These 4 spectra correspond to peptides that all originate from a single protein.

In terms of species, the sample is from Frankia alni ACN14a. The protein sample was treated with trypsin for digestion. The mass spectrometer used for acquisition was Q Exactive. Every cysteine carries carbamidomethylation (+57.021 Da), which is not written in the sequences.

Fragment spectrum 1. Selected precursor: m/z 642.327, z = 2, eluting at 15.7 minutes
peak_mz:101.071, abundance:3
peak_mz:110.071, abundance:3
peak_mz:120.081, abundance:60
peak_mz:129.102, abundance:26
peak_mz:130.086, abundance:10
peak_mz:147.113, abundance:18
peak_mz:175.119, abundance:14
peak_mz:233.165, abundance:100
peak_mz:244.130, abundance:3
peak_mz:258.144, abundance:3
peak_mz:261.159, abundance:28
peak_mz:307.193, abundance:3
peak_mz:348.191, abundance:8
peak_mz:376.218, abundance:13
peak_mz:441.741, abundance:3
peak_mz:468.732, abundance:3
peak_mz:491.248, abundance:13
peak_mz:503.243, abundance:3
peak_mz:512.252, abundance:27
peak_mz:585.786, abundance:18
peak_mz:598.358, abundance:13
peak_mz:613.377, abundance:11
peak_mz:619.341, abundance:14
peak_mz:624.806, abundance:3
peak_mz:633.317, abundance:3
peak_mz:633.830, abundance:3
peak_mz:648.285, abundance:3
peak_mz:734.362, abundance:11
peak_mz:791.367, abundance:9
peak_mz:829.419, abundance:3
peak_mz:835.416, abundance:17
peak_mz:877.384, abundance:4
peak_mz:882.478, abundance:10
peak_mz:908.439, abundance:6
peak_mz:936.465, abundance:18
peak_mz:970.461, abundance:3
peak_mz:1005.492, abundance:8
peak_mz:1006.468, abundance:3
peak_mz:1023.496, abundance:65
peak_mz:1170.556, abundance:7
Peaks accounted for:
147.113 → y1
376.218 → y3
491.248 → y4
619.341 → y5
734.362 → y6
835.416 → y7
936.465 → y8
468.732 → y8^2+
1023.496 → y9
512.252 → y9^2+
1170.556 → y10
585.786 → y10^2+
261.159 → b2
348.191 → b3
908.439 → b8
129.102 → y1-18
130.086 → y1-17
258.144 → y2-17
1005.492 → y9-18
1006.468 → y9-17
503.243 → y9-18^2+
233.165 → a2
633.317 → precursor-18^2+
244.130 → int(DK)
101.071 → Imm-Q
120.081 → Imm-F
ID: LFSTTDKDTQK (prob. 0.99)

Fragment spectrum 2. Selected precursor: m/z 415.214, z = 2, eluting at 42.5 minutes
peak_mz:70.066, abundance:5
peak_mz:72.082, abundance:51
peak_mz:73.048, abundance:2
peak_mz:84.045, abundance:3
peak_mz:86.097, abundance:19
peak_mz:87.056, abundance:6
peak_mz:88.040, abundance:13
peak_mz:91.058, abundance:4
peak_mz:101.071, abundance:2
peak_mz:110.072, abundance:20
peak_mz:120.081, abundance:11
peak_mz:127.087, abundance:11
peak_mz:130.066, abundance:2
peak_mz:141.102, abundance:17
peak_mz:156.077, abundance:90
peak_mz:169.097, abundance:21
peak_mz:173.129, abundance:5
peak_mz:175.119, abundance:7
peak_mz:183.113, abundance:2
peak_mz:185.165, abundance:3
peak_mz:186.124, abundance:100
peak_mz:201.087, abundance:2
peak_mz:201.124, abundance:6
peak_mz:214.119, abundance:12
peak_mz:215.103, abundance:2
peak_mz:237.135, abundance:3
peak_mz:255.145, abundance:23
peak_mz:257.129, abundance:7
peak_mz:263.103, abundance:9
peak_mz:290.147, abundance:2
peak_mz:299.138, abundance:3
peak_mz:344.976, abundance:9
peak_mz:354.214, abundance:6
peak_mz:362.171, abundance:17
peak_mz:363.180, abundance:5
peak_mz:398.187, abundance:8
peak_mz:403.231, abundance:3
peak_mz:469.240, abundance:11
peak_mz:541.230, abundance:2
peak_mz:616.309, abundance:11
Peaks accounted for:
156.077 → y1
255.145 → y2
354.214 → y3
469.240 → y4
616.309 → y5
214.119 → b2
237.135 → y2-18
87.056 → a1
186.124 → a2
215.103 → int(DV)
263.103 → int(FD)
362.171 → int(VFD)
72.082 → Imm-V
88.040 → Imm-D
110.072 → Imm-H
120.081 → Imm-F
ID: NVFDVVH (prob. 0.99)

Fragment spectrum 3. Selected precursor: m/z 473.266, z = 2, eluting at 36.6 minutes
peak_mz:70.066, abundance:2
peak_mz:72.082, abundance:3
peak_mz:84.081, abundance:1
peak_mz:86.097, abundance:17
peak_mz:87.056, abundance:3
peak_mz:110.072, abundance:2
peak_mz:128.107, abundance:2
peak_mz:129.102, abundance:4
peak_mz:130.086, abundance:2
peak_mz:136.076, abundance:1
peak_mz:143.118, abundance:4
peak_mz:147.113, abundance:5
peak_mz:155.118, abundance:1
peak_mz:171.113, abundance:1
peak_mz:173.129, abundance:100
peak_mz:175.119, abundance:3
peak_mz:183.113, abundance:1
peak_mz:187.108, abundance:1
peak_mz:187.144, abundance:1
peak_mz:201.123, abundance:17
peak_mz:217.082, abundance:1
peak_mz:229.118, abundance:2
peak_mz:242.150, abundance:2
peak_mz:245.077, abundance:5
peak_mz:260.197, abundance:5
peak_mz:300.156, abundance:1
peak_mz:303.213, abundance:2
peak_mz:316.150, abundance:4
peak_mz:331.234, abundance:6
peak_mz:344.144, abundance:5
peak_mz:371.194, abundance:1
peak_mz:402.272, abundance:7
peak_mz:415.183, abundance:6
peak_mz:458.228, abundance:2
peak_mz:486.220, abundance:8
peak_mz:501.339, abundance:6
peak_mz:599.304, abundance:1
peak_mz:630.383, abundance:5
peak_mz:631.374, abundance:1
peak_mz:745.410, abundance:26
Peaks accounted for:
147.113 → y1
260.197 → y2
331.234 → y3
402.272 → y4
501.339 → y5
630.383 → y6
745.410 → y7
201.123 → b2
316.150 → b3
129.102 → y1-18
130.086 → y1-17
183.113 → b2-18
173.129 → a2
143.118 → int(VA-28)
171.113 → int(VA)
217.082 → int(DE-28)
229.118 → int(LD)
242.150 → int(VAA)
245.077 → int(DE)
300.156 → int(EVA)
344.144 → int(DEV)
371.194 → int(EVAA)
415.183 → int(DEVA)
72.082 → Imm-V
84.081 → Imm-K-17
86.097 → Imm-L/I
ID: SLDEVAALK (prob. 0.99)

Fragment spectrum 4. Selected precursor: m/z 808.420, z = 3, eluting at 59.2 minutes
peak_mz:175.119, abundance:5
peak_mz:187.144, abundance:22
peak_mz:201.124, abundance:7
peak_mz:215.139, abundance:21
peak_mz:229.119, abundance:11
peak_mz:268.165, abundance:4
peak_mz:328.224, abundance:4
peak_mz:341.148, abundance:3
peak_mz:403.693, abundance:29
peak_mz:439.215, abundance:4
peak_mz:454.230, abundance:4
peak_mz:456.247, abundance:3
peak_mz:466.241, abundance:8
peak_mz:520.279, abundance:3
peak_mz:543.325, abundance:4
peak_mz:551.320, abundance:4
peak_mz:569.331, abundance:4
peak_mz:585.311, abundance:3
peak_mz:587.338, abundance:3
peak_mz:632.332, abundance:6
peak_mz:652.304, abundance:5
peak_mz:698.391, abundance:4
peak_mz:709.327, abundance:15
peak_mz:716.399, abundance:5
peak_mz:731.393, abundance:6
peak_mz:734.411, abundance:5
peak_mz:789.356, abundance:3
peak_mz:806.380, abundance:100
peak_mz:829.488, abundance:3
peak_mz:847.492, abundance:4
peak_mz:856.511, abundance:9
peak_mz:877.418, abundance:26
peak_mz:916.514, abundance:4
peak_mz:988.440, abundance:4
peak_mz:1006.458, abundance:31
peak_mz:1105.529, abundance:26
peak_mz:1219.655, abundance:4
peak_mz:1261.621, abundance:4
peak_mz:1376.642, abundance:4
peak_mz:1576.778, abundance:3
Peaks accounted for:
175.119 → y1
466.241 → y4
652.304 → y6
709.327 → y7
806.380 → y8
403.693 → y8^2+
877.418 → y9
439.215 → y9^2+
1006.458 → y10
1105.529 → y11
1261.621 → y13
1376.642 → y14
1576.778 → y16
215.139 → b2
328.224 → b3
587.338 → b6
734.411 → b7
847.492 → b8
1219.655 → b12
789.356 → y8-17
988.440 → y10-18
569.331 → b6-18
716.399 → b7-18
829.488 → b8-18
916.514 → b9-18
187.144 → a2
201.124 → int(IS)
229.119 → int(LD)
341.148 → int(PGGE)
ID: TLISTAFISLDGVVEAPGGEAGYR (prob. 0.99)

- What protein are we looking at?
  Bacterial bifunctional deaminase-reductase C-terminal domain-containing protein (FRAAL4173, Q0RI56).

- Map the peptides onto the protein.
  TLISTAFISLDGVVEAPGGEAGYR (3-26), SLDEVAALK (107-115), LFSTTDKDTQK (158-168), NVFDVVH (184-190).

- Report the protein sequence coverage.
  Covered: 51 of 190 residues = 27%.